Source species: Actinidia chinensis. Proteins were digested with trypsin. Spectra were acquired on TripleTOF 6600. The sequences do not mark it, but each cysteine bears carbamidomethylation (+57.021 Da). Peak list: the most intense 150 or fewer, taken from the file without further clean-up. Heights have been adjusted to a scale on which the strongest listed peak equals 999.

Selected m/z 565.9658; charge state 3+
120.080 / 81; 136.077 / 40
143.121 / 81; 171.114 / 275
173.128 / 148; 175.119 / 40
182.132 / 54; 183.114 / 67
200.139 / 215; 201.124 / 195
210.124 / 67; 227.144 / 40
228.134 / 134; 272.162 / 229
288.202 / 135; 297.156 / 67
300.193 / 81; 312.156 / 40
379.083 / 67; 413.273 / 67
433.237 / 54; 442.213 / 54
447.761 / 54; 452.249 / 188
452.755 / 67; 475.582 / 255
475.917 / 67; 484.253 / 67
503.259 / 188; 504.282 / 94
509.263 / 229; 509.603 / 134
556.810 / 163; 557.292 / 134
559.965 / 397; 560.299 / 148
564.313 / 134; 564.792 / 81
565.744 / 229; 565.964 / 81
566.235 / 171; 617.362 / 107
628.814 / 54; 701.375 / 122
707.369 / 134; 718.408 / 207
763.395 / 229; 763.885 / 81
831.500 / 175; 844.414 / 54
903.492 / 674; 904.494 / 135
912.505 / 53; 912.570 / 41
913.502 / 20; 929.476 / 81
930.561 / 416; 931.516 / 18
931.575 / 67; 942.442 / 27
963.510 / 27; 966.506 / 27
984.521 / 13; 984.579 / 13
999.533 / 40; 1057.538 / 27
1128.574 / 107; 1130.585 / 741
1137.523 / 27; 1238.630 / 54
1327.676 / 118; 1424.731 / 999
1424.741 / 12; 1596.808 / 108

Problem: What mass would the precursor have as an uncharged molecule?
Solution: 1694.876 Da, where the mass equals 3 times (m/z − 1.00728).

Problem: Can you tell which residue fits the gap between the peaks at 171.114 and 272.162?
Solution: gap=101.048; residue=threonine (T); residue mass=101.048

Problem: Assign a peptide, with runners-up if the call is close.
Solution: VATPAQAQEVHFELR, probability 0.99

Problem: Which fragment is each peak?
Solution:
| m/z | ion |
|---|---|
| 175.119 | y1+ |
| 288.202 | y2+ |
| 564.313 | y4+ |
| 701.375 | y5+ |
| 929.476 | y7+ |
| 1057.538 | y8+ |
| 1128.574 | y9+ |
| 628.814 | y10++ |
| 1327.676 | y11+ |
| 1424.731 | y12+ |
| 475.582 | y12+++ |
| 763.395 | y13++ |
| 509.263 | y13+++ |
| 1596.808 | y14+ |
| 171.114 | b2+ |
| 272.162 | b3+ |
| 1238.630 | y10-H2O+ |
| 559.965 | p-H2O+++ |
| 565.964 | p+++ |
| 297.156 | PAQ internal |
| 120.080 | Imm-F |
| 475.917 | y12+++ isotope |
| 560.299 | p-H2O+++ isotope |